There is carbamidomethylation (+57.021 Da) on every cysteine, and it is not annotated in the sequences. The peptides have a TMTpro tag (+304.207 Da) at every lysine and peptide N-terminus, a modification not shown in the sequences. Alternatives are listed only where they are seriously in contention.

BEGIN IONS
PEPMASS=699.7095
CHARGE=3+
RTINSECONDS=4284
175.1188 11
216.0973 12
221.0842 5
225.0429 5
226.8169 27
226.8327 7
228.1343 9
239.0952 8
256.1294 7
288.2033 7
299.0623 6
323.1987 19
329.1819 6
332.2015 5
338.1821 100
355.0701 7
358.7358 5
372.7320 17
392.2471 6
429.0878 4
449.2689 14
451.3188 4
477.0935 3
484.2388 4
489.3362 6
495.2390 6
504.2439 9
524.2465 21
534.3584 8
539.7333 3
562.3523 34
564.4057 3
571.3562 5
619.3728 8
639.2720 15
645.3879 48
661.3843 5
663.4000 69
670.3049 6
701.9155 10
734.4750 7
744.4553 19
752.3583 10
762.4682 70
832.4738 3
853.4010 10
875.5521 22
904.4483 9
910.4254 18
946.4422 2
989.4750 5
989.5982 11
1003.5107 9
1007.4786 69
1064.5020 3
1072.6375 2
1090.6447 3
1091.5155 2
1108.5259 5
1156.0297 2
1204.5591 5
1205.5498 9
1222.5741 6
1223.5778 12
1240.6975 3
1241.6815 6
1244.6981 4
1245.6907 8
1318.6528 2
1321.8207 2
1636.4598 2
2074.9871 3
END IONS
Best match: SGLTVLNTPGTIDADYR
Confidence: 0.99
Precursor mass error: -0.4 ppm
Intensity explained: 72%
Cleavages seen: 15 of 16
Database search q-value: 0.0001
Protein's organism: Bdellovibrio bacteriovorus
Neutral mass: 2096.107 Da
Explained peaks:
- y2, 338.18
- b5, 762.47
- y9, 1007.48
- b4, 663.40
- b4-H2O, 645.39
- b3, 562.35
- b6, 875.55
- y4, 524.25
- b5-H2O, 744.46
- y8, 910.43
- y5, 639.27
- b2, 449.27
- internal-NT, 216.10
- b7, 989.60
- y1, 175.12
- y6, 752.36
- y7, 853.40
- y11-NH3, 1205.55
- y9^2+, 504.24
- internal-LN, 228.13
- a3, 534.36
- internal-TPG, 256.13
- a5, 734.48
- y11, 1222.57
- y9-H2O^2+, 495.24
- b1, 392.25
- internal-LNT, 329.18
- y11-H2O, 1204.56
- y9-H2O, 989.48
- y10, 1108.53
- internal-PGTID, 484.24
- b8, 1090.64
- b8-H2O, 1072.64

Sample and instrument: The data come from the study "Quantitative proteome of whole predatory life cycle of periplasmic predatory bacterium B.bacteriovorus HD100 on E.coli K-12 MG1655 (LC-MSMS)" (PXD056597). Source organism: Bdellovibrio bacteriovorus HD100. Conditions of this sample: strain: HD100 and K-12 MG1655; material: cell pellet; genotype: wild type; medium: Ca/HEPES buffer. Enzymatic digestion was performed using trypsin. Acquisition was done on Orbitrap Fusion Lumos.